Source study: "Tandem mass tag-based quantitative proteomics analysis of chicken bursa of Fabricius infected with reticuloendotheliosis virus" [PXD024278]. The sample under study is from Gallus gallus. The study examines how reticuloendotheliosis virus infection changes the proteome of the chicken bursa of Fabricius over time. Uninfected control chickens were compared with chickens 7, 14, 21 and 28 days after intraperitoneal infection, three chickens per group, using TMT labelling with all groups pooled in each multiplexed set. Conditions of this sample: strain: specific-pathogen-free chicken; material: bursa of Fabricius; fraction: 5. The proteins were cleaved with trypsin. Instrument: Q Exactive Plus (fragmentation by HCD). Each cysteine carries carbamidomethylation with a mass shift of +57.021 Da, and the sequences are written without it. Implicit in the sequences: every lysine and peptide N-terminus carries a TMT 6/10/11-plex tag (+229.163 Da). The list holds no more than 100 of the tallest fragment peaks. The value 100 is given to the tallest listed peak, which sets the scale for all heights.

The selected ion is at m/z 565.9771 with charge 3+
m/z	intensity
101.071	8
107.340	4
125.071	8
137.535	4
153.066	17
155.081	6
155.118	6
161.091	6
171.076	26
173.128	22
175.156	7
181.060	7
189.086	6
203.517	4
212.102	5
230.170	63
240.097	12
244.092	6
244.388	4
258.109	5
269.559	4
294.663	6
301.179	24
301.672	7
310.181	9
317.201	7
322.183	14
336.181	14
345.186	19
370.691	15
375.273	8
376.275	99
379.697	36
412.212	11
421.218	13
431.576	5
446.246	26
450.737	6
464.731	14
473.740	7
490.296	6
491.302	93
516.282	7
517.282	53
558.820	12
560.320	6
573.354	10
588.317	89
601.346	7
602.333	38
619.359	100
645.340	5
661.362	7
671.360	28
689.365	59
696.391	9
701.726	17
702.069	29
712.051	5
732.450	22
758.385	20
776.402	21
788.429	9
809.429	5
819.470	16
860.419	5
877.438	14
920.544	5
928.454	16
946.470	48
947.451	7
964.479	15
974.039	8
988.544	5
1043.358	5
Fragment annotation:
mz,ion
376.275,y1+
491.302,y2+
619.359,y3+
310.181,y3++
732.450,y4+
819.470,y5+
317.201,b1+
446.246,b2+
517.282,b3+
588.317,b4+
689.365,b5+
776.402,b6+
877.438,b7+
964.479,b8+
601.346,y3-H2O+
602.333,y3-NH3+
301.179,y3-H2O++
301.672,y3-NH3++
671.360,b5-H2O+
758.385,b6-H2O+
946.470,b8-H2O+
560.320,a4+
161.091,TS-CO internal
171.076,TS-H2O internal
189.086,TS internal
244.092,QD internal
101.071,Q immonium
230.170,whole tag
Putative IDs:
1. SEAATSTSLQDK, confident, 99%
Mass error: +0.1 ppm | Bonds covered: 11 of 11 | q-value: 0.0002 | Protein: Marker of proliferation Ki-67 (MKI67, A0A8V0XI12) | Residues: 2418-2429 | Protein's organism: Gallus gallus | Neutral mass: 1694.909 Da